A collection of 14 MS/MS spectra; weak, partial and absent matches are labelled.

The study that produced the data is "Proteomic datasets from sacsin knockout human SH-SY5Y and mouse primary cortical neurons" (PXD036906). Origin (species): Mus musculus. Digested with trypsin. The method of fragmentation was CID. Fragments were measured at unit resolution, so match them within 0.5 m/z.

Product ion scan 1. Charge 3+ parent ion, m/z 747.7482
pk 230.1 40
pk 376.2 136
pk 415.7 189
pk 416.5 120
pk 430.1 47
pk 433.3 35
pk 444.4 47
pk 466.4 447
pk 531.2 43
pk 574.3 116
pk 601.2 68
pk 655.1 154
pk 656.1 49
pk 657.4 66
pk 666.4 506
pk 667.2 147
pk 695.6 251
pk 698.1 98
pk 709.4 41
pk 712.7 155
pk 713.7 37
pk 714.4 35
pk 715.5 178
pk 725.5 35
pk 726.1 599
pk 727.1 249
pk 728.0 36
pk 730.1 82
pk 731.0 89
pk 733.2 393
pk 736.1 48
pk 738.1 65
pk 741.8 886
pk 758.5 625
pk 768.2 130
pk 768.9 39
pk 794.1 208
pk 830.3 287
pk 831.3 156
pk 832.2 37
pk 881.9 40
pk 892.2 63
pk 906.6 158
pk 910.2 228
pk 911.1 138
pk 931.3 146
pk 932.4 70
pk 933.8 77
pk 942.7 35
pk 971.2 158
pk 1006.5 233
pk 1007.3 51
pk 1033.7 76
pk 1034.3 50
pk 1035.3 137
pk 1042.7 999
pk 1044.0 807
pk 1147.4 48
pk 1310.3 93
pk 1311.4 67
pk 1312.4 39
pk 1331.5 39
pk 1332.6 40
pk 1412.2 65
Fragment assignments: 741.8 [precursor-H2O+++]; 758.5 [y10++]; 726.1 [b6]; 666.4 [y8++]; 466.4 [y4++]; 733.2 [y2]; 830.3 [y3]; 727.1 [b6 13C]; 910.2 [b8]; 794.1 [y11++]; 415.7 [y3++]; 971.2 [y15++]; 906.6 [y14++]; 831.3 [y3 13C]; 655.1 [b5]; 931.3 [y4]; 911.1 [b8 13C]; 574.3 [y6++]; 698.1 [a6]; 1310.3 [b12]; 932.4 [y4 13C]; 1311.4 [b12 13C]; 892.2 [b8-H2O]; 1007.3 [b9]; 656.1 [b5 13C]; 1147.4 [y6]; 430.1 [b2]; 444.4 [y8+++]; 1332.6 [y8 13C]; 1331.5 [y8]
Best hit: [TMT6plex]-AED[Dehydrated]GAAPSPSSETPK[TMT6plex]K[TMT6plex]
Match probability: 0.85
Molecular formula: C89[13C]12H164N21[15N]3O32; Intensity explained: 59%; From protein: Myristoylated alanine-rich C-kinase substrate (Marcks, P26645); Observed mass: 2240.223 Da

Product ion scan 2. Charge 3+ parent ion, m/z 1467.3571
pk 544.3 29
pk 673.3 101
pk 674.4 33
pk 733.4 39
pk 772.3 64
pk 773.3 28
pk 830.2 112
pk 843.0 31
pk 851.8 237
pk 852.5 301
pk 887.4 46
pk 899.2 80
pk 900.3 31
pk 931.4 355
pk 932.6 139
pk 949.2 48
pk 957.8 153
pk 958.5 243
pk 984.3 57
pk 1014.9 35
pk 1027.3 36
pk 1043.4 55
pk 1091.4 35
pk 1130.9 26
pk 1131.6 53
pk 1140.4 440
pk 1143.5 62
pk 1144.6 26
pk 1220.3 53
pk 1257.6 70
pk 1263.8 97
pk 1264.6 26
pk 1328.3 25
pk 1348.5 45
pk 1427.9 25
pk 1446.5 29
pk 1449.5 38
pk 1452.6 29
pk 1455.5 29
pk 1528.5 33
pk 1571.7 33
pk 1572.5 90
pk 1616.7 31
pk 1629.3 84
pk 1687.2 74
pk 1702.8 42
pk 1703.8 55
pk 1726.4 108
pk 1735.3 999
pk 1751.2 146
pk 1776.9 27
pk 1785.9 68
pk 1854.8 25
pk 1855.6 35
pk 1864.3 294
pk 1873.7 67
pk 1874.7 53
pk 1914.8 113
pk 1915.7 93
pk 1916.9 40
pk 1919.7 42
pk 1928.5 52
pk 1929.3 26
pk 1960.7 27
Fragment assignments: 1735.3 [b32++]; 1140.4 [y21++]; 931.4 [y7]; 1864.3 [y35++]; 851.8 [y15++]; 957.8 [y17++]; 1751.2 [y33++]; 932.6 [y7 13C]; 1914.8 [y17]; 830.2 [y6]; 1726.4 [b32-H2O++]; 673.3 [b4]; 1263.8 [y23++]; 1915.7 [y17 13C]; 1572.5 [y29++]; 1629.3 [b30++]; 899.2 [b6]; 1687.2 [y31++]; 1257.6 [b10]; 1785.9 [b33++]; 1143.5 [y9]; 1703.8 [y15 13C]; 1220.3 [y22++]; 1702.8 [y15]; 733.4 [y5]; 1449.5 [y26++]; 1027.3 [b8]; 674.4 [b4 13C]; 1528.5 [y28++]; 900.3 [b6 13C]; 544.3 [b3]; 1144.6 [y9 13C]; 1328.3 [y24++]
Best hit: [TMT6plex]-QGEEPEGATESTGN[Deamidated]QESC[Carbamidomethyl]PPGIPDTGSASRPDTPGTAQK[TMT6plex]
Match probability: 0.50
Runners-up: [TMT6plex]-QGEEPEGATESTGNQ[Deamidated]ESC[Carbamidomethyl]PPGIPDTGSASRPDTPGTAQK[TMT6plex], probability 0.25
The peaks do not settle the modification site.
Observed mass: 4399.049 Da

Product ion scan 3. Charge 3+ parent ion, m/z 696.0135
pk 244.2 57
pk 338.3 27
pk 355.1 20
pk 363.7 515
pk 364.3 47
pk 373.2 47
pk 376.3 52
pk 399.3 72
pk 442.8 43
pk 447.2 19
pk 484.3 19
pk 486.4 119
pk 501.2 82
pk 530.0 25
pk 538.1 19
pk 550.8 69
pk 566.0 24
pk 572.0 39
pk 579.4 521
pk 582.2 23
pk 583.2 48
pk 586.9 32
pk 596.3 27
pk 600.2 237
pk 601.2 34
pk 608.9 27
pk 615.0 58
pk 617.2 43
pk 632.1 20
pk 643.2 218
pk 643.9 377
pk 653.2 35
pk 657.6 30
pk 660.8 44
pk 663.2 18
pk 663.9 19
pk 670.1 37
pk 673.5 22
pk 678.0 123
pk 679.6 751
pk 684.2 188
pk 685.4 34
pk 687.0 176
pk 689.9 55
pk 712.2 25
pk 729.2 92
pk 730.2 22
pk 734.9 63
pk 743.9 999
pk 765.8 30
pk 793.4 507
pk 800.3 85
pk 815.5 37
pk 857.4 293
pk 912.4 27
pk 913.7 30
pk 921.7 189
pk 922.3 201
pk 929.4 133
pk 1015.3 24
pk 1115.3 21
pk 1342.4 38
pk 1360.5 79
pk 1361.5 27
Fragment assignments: 743.9 [y12++]; 679.6 [y11++]; 579.4 [y9++]; 363.7 [y4++]; 793.4 [y13++]; 643.9 [y10++]; 857.4 [y14++]; 600.2 [b5]; 922.3 [y15++]; 929.4 [b8]; 486.4 [y7++]; 729.2 [b6 or b14++]; 800.3 [b7]; 501.2 [b4]; 1360.5 [b13]; 399.3 [y5++]; 550.8 [y8++]; 244.2 [b2]; 376.3 [y1]; 583.2 [b5-NH3]; 373.2 [b3]; 442.8 [y6++]; 601.2 [b5 13C]; 1361.5 [b13 13C]; 912.4 [b8-NH3]; 712.2 [b6-NH3]; 582.2 [b5-H2O]; 1115.3 [b10]
Best hit: DQEQVEAEGESSAPPRK[TMT6plex]
Match probability: 0.99
Molecular formula: C83[13C]4H141N24[15N]O34; Intensity explained: 75%; From protein: DET1- and DDB1-associated protein 1 (Dda1, Q9D9Z5); Observed mass: 2085.019 Da

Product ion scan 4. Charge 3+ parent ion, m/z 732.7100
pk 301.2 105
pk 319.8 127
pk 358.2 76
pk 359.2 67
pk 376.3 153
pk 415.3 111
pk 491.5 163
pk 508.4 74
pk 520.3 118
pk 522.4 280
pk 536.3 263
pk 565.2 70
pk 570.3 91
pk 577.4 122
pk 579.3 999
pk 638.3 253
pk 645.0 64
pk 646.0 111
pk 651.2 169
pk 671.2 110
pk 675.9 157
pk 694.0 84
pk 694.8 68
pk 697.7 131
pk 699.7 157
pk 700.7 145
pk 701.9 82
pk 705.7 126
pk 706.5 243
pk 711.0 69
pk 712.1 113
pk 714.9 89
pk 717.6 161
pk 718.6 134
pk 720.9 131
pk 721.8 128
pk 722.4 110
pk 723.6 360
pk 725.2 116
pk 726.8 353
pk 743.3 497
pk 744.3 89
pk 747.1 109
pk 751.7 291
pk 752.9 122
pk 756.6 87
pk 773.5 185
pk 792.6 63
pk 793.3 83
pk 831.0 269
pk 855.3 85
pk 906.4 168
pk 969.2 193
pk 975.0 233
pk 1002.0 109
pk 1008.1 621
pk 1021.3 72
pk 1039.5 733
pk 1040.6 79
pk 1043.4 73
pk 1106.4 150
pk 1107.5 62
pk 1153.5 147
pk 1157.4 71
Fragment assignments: 579.3 [b8++]; 1039.5 [y7]; 743.3 [b5]; 726.8 [precursor-H2O+++]; 522.4 [b7++]; 831.0 [b13++]; 536.3 [y2]; 773.5 [b12++]; 651.2 [y3]; 906.4 [b6]; 699.7 [b11++]; 376.3 [y1]; 1153.5 [y8]; 577.4 [y8++]; 520.3 [y7++]; 646.0 [y9++]; 671.2 [b10++]; 570.3 [b8-H2O++]; 744.3 [b5 13C]; 855.3 [y5]; 1040.6 [y7 13C]; 358.2 [y1-H2O]; 1043.4 [b7]; 1157.4 [b8]
Best hit: [TMT6plex]-LTALDYHNPSGFN[Deamidated]C[Carbamidomethyl]K[TMT6plex]
Match probability: 0.99
Molecular formula: C92[13C]8H152N22[15N]2O29S; Intensity explained: 49%; From protein: RNA transcription, translation and transport factor protein (RTRAF, Q9CQE8); Observed mass: 2195.108 Da

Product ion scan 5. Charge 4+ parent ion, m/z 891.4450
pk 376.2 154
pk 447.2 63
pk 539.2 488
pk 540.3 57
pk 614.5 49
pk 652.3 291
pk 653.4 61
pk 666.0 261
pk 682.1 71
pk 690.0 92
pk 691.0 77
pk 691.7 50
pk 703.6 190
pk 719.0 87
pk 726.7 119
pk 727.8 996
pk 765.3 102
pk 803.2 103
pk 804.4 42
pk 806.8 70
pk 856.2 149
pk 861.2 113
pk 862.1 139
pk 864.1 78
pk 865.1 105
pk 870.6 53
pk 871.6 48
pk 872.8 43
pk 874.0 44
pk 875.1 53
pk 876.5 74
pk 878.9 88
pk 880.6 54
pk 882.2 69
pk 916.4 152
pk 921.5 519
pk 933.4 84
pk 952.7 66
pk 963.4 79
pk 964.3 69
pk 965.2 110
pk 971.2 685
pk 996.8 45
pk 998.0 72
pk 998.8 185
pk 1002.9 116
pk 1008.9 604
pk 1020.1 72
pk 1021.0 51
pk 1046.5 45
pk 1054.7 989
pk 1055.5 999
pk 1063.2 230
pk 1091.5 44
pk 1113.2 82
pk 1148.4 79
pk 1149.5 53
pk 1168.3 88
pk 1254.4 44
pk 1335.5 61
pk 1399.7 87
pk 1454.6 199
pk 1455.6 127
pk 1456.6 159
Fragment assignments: 727.8 [y10++]; 1054.7 [b17++]; 921.5 [b14++]; 539.2 [y2]; 652.3 [y3]; 1454.6 [y10]; 998.8 [b16++]; 1456.6 [b24++]; 376.2 [y1]; 1455.6 [y10 13C]; 726.7 [b11++]; 861.2 [y13++]; 765.3 [y4]; 1168.3 [b19++]; 1399.7 [b23++]; 876.5 [y5-NH3]; 806.8 [b12++]; 447.2 [y5++]; 653.4 [y3 13C]; 1335.5 [b22++]; 540.3 [y2 13C]; 1091.5 [y17++]
Best hit: [TMT6plex]-LPHC[Carbamidomethyl]VSEESLAC[Carbamidomethyl]DNPGLPEN[Deamidated]GYQILYK[TMT6plex]
Match probability: 0.95
Molecular formula: C151[13C]8H246N36[15N]2O50S2; Intensity explained: 47%; From protein: Seizure 6-like protein (Sez6l, Q6P1D5); Observed mass: 3561.751 Da

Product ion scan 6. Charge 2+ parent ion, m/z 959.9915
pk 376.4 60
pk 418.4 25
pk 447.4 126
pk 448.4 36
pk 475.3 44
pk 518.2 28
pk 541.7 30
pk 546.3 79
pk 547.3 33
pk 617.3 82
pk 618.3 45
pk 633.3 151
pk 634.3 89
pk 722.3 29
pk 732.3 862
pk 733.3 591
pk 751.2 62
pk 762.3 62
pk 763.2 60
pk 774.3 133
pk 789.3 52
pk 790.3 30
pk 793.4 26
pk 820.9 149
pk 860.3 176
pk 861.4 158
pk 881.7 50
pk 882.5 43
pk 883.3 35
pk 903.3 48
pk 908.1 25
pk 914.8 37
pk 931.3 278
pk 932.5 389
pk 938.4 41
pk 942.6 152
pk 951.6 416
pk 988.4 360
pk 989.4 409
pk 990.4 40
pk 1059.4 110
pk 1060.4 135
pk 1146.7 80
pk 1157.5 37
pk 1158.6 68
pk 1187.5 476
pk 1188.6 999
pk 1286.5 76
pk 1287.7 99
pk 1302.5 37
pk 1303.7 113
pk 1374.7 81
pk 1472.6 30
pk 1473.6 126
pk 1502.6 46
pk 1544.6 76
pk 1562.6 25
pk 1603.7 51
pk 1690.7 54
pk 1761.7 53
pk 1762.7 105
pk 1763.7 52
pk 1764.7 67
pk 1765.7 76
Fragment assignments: 732.3 [b6]; 1187.5 [y10]; 988.4 [y7]; 931.3 [b9]; 860.3 [b8]; 633.3 [y4]; 447.4 [y2]; 1059.4 [y8]; 617.3 [b5]; 546.3 [b4]; 1286.5 [b12]; 751.2 [y14++]; 762.3 [y5]; 789.3 [b7]; 903.3 [a9]; 475.3 [b3]; 1302.5 [y11]; 1157.5 [b11]; 448.4 [y2 13C]; 547.3 [b4 13C]; 1472.6 [b14]; 790.3 [b7 13C]; 518.2 [a4]
Best hit: [TMT6plex]-STGAADGAAPEEGEAK[TMT6plex]
Match probability: 0.99
Molecular formula: C74[13C]8H133N19[15N]2O31; Intensity explained: 38%; From protein: Brain acid soluble protein 1 (Basp1, Q91XV3); Observed mass: 1917.968 Da

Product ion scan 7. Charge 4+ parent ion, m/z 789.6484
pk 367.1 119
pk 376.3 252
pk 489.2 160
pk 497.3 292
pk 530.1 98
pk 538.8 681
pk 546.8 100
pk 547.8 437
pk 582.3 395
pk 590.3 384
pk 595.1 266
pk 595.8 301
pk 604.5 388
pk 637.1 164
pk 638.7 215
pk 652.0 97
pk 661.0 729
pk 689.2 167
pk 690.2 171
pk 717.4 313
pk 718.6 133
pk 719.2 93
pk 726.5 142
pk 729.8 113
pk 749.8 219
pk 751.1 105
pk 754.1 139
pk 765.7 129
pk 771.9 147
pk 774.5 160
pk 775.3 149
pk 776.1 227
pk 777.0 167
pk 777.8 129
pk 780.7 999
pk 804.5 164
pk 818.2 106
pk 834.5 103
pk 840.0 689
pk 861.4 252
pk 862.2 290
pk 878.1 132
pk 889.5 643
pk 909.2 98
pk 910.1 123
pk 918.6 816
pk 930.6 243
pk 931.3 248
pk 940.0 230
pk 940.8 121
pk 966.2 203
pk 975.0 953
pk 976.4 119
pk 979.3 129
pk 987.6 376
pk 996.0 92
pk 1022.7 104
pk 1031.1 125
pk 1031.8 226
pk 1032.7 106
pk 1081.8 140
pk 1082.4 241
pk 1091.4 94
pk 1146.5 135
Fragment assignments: 975.0 [y15++]; 918.6 [y14++]; 661.0 [b10++]; 547.8 [b8++]; 604.5 [b9++]; 717.4 [b11++]; 497.3 [b7++]; 862.2 [y13++]; 1031.8 [y16++]; 804.5 [y12++]; 1146.5 [y18++]; 367.1 [b1]
Best hit: [TMT6plex]-HPNGTQETILLN[Deamidated]HTFNETQIEWFR
Match probability: 0.55
Runners-up: [TMT6plex]-HPNGTQETILLNHTFN[Deamidated]ETQIEWFR, probability 0.35
The peaks do not settle the modification site.
From protein: Aconitate hydratase, mitochondrial (Aco2, Q99KI0); Observed mass: 3154.564 Da

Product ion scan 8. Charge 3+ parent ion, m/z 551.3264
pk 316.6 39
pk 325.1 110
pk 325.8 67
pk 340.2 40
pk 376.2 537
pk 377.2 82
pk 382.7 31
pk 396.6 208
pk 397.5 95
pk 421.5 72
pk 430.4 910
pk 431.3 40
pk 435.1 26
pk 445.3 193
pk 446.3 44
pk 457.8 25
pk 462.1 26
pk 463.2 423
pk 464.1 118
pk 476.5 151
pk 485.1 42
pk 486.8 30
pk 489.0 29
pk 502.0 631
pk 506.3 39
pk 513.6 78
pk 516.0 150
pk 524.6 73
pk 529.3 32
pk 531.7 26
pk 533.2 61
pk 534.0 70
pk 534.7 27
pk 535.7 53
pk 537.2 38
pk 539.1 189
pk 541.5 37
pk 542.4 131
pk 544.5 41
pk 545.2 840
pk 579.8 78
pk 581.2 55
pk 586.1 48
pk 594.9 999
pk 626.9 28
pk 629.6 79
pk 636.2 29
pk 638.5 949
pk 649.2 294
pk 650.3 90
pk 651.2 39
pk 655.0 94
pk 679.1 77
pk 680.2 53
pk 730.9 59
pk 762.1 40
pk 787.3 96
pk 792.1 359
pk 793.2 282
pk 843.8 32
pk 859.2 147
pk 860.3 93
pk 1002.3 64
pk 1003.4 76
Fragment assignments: 594.9 [b8++]; 638.5 [b9++]; 430.4 [y5++]; 545.2 [precursor-H2O+++]; 502.0 [b7++]; 376.2 [y1]; 463.2 [y2]; 792.1 [b5]; 649.2 [y3]; 396.6 [b5++]; 445.3 [b6++]; 859.2 [y5]; 464.1 [y2 13C]; 325.1 [y3++]; 860.3 [y5 13C]; 650.3 [y3 13C]; 377.2 [y1 13C]; 679.1 [b4]; 1002.3 [b7]; 486.8 [y6++]
Best hit: [TMT6plex]-SSQFLPLWSK[TMT6plex] isolated at M+1
Match probability: 0.99
Molecular formula: C73[13C]8H125N15[15N]2O19; Intensity explained: 71%; From protein: Kelch-like ECH-associated protein 1 (Keap1, Q9Z2X8); Observed mass: 1650.957 Da (M+1 peak)

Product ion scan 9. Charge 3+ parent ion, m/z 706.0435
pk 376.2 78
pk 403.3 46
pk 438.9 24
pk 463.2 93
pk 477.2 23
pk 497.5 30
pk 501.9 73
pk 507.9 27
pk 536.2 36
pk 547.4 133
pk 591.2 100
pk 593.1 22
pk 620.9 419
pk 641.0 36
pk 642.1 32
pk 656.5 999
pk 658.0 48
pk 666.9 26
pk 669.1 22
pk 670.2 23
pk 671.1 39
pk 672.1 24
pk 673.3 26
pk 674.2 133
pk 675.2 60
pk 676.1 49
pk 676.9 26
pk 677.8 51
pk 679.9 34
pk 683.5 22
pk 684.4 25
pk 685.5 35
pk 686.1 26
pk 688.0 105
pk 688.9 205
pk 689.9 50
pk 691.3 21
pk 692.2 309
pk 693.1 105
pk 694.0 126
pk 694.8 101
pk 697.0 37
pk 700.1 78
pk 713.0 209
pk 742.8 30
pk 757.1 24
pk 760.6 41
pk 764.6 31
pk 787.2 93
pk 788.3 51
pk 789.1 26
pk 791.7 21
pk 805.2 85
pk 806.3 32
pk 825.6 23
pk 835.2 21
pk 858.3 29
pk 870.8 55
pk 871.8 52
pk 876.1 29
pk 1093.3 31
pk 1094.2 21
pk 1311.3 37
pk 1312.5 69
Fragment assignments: 656.5 [b10++]; 620.9 [b9++]; 692.2 [y4]; 713.0 [b11++]; 674.2 [y4-H2O]; 547.4 [b8++]; 693.1 [y4 13C]; 787.2 [y5-H2O]; 463.2 [y2]; 805.2 [y5]; 376.2 [y1]; 870.8 [b14++]; 788.3 [y5-H2O 13C]; 806.3 [y5 13C]
Best hit: [TMT6plex]-TGEGFLC[Carbamidomethyl]VFAINN[Deamidated]SK[TMT6plex]
Match probability: 0.65
Runners-up: [TMT6plex]-TGEGFLC[Carbamidomethyl]VFAIN[Deamidated]NSK[TMT6plex], probability 0.35
The peaks do not settle the modification site.
From protein: GTPase NRas (Nras, P08556); Observed mass: 2115.109 Da

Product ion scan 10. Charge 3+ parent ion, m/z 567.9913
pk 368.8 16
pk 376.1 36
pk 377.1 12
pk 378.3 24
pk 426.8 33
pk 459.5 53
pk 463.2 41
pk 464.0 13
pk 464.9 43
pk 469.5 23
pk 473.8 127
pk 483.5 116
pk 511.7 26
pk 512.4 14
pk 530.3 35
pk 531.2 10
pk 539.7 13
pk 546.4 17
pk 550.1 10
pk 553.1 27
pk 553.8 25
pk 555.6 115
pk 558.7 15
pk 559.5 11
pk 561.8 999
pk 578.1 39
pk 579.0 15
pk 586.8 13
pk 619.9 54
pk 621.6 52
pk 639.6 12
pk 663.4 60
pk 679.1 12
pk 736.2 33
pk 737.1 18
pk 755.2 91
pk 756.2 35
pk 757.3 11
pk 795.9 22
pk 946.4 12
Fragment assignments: 561.8 [precursor-H2O+++]; 473.8 [y7++]; 483.5 [b7++]; 755.2 [b5]; 663.4 [b11++]; 619.9 [b10++]; 621.6 [y10++]; 463.2 [y2]; 578.1 [y3]; 376.1 [y1]; 530.3 [b3]; 756.2 [b5 13C]; 736.2 [y5]; 426.8 [b6++]; 511.7 [b8++]; 737.1 [y5 13C]; 579.0 [y3 13C]; 464.0 [y2 13C]; 377.1 [y1 13C]; 531.2 [b3 13C]
Best hit: [TMT6plex]-TQAPQPLGTDSK[TMT6plex] isolated at M+1
Match probability: 0.99
Molecular formula: C68[13C]8H127N17[15N]2O24; Intensity explained: 79%; From protein: Microtubule-associated serine/threonine-protein kinase 1 (Mast1, Q9R1L5); Observed mass: 1700.952 Da (M+1 peak)

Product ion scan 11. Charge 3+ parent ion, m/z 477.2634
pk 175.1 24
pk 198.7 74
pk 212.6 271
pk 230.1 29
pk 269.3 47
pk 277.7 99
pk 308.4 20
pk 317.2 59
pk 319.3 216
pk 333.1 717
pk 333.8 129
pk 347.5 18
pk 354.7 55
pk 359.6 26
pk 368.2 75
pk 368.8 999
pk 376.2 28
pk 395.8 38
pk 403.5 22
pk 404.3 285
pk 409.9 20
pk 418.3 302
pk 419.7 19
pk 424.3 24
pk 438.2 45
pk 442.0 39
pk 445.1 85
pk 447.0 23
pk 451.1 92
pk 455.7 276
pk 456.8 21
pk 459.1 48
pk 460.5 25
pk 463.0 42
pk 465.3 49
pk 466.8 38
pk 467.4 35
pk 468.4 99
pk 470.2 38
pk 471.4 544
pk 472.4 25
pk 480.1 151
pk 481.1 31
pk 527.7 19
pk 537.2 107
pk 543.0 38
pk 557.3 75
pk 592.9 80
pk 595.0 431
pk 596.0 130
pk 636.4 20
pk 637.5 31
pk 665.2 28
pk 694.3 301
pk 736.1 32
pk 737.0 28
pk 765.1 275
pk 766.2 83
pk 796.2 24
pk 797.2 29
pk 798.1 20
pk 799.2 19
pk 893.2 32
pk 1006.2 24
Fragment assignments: 368.8 [b4++]; 333.1 [b3++]; 471.4 [precursor-H2O+++]; 595.0 [y5]; 418.3 [b5++]; 694.3 [y6]; 765.1 [y7]; 212.6 [b1++]; 480.1 [y4]; 596.0 [y5 13C]; 537.2 [b2]; 766.2 [y7 13C]; 592.9 [b8++]; 557.3 [b7++]; 317.2 [y3]; 481.1 [y4 13C]; 665.2 [b3]; 424.3 [b1]; 175.1 [y1]; 447.0 [y8++]
Best hit: [TMT6plex]-H[Carbamidomethyl]LQAVDYAAR
Match probability: 0.90
Molecular formula: C60[13C]4H101N18[15N]O18; Intensity explained: 65%; From protein: Synaptic vesicle glycoprotein 2A (Sv2a, Q9JIS5); Observed mass: 1428.768 Da

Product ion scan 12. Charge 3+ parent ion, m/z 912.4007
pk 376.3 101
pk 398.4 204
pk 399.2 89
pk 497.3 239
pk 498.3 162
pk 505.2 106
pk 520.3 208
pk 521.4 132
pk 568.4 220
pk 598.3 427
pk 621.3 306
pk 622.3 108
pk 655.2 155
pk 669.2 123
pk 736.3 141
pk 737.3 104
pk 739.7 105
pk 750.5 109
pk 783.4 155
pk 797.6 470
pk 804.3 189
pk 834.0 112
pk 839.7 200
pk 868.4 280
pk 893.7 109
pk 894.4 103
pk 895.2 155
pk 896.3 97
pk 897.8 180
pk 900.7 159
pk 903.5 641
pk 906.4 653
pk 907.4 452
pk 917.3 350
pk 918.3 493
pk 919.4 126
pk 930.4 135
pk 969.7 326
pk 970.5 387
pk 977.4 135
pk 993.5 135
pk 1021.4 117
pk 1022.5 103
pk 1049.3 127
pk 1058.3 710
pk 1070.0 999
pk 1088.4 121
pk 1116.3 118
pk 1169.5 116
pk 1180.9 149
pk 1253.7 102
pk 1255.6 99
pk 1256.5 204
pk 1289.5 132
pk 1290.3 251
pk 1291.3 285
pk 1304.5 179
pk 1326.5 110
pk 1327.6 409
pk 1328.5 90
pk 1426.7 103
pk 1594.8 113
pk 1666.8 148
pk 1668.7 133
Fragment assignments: 1058.3 [y17++]; 906.4 [precursor-H2O+++]; 903.5 [b15-H2O++]; 797.6 [y4]; 969.7 [y6]; 621.3 [b3]; 1180.9 [b19++]; 993.5 [y16++]; 1116.3 [b18++]; 750.5 [b4]; 622.3 [b3 13C]; 505.2 [y2]; 376.3 [y1]
Best hit: [TMT6plex]-FEDEGAGFEESSETGDYEEK[TMT6plex] and a sodium ion in place of a proton (+21.982 Da), position not fixed by the fragments
Match probability: 0.40
Observed mass: 2734.180 Da

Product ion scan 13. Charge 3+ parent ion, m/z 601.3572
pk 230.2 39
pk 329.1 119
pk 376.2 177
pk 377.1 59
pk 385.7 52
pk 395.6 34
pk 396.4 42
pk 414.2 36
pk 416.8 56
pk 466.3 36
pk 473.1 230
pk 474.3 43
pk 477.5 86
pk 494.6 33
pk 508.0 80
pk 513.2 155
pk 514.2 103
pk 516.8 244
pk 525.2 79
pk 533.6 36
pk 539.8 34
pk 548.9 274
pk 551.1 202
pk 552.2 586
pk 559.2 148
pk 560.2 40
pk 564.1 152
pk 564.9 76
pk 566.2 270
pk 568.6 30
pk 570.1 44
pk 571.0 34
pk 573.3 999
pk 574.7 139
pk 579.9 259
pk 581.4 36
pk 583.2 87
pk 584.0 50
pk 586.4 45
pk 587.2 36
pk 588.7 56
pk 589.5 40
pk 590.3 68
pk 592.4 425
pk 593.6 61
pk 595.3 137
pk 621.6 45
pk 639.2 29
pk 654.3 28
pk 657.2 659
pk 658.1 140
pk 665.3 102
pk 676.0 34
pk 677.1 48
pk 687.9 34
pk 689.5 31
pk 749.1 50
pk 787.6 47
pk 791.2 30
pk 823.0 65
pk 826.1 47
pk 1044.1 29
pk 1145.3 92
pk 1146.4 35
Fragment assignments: 573.3 [b8++]; 657.2 [y4]; 548.9 [b2]; 516.8 [b7++]; 473.1 [y2]; 376.2 [y1]; 564.1 [b8-H2O++]; 658.1 [y4 13C]; 595.3 [precursor-H2O+++]; 329.1 [y4++]; 665.3 [b10++]; 1145.3 [b8]; 508.0 [b7-NH3++ or b7-H2O++]; 377.1 [y1 13C]; 621.6 [b9++]; 474.3 [y2 13C]; 466.3 [b6++]; 1146.4 [b8 13C]; 639.2 [y4-H2O]
Best hit: [TMT6plex]-RYPGEVTIPSPK[TMT6plex]
Match probability: 0.99
Molecular formula: C77[13C]8H138N18[15N]2O22; Intensity explained: 48%; From protein: Myelin transcription factor 1-like protein (Myt1l, P97500); Observed mass: 1801.050 Da

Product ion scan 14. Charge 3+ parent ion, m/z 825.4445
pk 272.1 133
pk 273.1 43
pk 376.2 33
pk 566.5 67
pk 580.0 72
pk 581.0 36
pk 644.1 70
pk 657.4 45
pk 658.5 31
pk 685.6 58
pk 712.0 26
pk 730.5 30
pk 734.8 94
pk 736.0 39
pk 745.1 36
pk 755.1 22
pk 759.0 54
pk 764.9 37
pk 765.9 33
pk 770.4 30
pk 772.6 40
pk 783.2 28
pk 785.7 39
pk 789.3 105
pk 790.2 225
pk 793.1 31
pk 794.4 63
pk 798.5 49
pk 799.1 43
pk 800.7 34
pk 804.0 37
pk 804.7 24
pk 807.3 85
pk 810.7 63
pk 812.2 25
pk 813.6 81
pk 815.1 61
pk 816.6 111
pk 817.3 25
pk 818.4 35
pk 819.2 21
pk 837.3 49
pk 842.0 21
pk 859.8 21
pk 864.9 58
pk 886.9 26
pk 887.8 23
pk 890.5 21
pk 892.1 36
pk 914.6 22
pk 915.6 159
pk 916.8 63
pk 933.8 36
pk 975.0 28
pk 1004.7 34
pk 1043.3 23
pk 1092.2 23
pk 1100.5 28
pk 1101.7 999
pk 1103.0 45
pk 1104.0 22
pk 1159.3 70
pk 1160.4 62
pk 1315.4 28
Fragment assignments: 272.1 [y2]; 734.8 [b10++]; 807.3 [y14-NH3++ or y14-H2O++]; 644.1 [y5]; 815.1 [b11++]; 657.4 [y11++]; 745.1 [y6]
Best hit: [TMT6plex]-K[TMT6plex]APSPGYPLVC[Carbamidomethyl]VTPC[Carbamidomethyl]DPR isolated at M+2
Match probability: 0.99
Molecular formula: C104[13C]8H180N26[15N]2O30S2; Intensity explained: 13%; From protein: Extracellular matrix organizing protein FRAS1 (Fras1, Q80T14); Observed mass: 2473.312 Da (M+2 peak)